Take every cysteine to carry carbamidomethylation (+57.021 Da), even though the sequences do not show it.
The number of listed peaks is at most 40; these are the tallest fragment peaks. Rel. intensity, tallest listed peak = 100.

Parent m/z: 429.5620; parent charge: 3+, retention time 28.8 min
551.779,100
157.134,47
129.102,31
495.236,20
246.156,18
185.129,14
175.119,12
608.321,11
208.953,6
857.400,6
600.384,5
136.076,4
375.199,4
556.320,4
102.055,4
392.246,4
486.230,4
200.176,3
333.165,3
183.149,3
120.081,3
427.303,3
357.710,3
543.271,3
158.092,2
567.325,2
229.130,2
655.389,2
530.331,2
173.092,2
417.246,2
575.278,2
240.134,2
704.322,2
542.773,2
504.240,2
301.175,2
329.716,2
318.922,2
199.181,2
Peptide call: ALLEREAEEAR
Conf.: firm, 99%
PTMs: none
Molecular formula: C53H91N17O20
Explained intensity: 71%
Order not shown by the fragments: E4-R5
Ions assigned: y9++ = 551.78, a2+ = 157.13, y8++ = 495.24, y2+ = 246.16, b2+ = 185.13, y1+ = 175.12, y10++ = 608.32, y3+ = 375.20, immonium E = 102.06, y4-H2O+ = 486.23, y9-NH3++ = 543.27, y1-NH3+ = 158.09, y2-NH3+ = 229.13, y5+ = 575.28, y6+ = 704.32, y9-H2O++ = 542.77, y4+ = 504.24

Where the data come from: Species sampled: Homo sapiens. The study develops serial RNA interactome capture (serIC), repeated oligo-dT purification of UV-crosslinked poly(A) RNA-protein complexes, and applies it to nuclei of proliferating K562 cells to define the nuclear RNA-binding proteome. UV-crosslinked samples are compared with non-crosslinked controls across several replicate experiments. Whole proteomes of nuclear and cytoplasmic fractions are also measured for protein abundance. Experimental condition: strain: K562; material: cytoplasmic fraction; extract: total protein; method: nanoLC-MS/MS Q Exactive Plus, data-dependent. The proteins were cleaved with trypsin. The technique used to fragment the peptides was HCD.